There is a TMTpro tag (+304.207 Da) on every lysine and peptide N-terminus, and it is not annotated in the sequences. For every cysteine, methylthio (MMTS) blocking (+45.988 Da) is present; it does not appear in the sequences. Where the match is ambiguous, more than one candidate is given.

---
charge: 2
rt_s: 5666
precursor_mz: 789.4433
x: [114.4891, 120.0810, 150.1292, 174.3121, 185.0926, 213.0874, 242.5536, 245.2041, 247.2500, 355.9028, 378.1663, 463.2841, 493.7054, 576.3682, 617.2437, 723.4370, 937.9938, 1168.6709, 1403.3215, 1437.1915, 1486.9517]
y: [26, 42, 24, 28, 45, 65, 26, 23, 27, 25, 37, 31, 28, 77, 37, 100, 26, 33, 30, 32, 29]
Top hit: ASLFPLPGLPDF
Probability: 70%
Competing matches: anything else (prob. 30%)
Assignments: 378.1663 -> y3+, 463.2841 -> b2+, 576.3682 -> b3+, 723.4370 -> b4+, 120.0810 -> imm. F

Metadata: Sample organism: Homo sapiens. Recorded for this sample: strain: LNCaP; material: nuclear lysate. Protein cleavage by trypsin. The spectra come from Orbitrap Exploris 480, and fragmentation was by HCD.